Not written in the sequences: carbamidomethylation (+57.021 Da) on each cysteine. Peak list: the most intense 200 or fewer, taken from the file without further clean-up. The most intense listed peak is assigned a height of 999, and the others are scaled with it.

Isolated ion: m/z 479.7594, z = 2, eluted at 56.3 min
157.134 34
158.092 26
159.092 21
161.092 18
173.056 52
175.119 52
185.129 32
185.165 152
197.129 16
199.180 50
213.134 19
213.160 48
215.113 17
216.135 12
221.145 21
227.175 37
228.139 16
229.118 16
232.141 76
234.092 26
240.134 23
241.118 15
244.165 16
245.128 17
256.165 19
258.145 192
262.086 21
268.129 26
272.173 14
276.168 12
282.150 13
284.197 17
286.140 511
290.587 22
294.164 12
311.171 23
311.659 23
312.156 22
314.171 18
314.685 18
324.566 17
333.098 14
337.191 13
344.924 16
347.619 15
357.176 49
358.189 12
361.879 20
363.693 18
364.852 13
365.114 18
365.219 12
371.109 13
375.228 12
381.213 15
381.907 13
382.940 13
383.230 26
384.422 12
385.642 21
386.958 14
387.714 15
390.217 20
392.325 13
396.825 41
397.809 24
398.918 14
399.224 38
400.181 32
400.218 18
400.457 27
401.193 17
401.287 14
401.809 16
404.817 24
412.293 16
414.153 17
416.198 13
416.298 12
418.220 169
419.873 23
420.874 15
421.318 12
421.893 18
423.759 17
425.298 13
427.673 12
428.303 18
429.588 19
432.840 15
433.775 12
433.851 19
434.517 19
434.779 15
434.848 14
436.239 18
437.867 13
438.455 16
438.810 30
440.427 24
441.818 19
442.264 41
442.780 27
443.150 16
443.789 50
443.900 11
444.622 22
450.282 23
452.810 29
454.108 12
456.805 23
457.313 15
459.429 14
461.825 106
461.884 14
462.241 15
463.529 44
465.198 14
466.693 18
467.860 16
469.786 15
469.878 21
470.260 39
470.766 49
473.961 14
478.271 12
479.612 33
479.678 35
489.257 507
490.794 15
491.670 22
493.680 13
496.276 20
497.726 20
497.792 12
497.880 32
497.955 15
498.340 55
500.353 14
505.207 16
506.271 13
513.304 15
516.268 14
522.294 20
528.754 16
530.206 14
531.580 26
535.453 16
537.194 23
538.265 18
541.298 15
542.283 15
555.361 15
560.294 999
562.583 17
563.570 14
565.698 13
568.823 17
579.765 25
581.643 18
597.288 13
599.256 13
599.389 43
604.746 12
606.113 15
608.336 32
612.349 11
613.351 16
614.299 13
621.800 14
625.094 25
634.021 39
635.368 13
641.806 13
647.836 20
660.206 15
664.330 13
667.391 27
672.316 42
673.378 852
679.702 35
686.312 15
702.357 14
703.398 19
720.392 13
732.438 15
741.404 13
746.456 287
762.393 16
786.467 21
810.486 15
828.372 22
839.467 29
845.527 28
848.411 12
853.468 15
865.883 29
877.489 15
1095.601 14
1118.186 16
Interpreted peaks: 175.119: y(1) +R, 232.141: y(2) +G, 418.220: y(3) +W, 489.257: y(4) +A, 560.294: y(5) +A, 673.378: y(6) +L, 337.191: y(6)++, 786.467: y(7) +L, 173.056: b(2) +DG, 286.140: b(3) +L, 399.224: b(4) +L, 470.260: b(5) +A, 541.298: b(6) +A, 158.092: y(1)-NH3, 215.113: y(2)-NH3, 401.193: y(3)-NH3, 268.129: b(3)-H2O, 381.213: b(4)-H2O, 258.145: a(3), 442.264: a(5), 513.304: a(6), 157.134: internal-LA-CO, 185.129: internal-LA, 199.180: internal-LL-CO, 227.175: internal-LL, 256.165: internal-LAA, 284.197: internal-GLL, 159.092: immonium W
Leading candidate: DGLLAAWGR, 0.99
Modified residues: none
Elemental formula: C43H67N13O12
Calculated monoisotopic mass: 957.5032 Da
Precursor error: +1.1 ppm
Share of listed intensity explained: 51%
Bond coverage: 7 of 8
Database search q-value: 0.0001
Protein match: Uncharacterized protein (TGME49_214140, S8EW31)
Position in protein: 1130-1138
Organism: Toxoplasma gondii
Order not shown by the fragments: D1-G2

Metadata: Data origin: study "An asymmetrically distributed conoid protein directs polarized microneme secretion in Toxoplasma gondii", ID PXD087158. This one is from Toxoplasma gondii ME49. Recorded for this sample: extract: streptavidin enrichment of biotinylated proteins, in-gel tryptic digest. Digested with trypsin.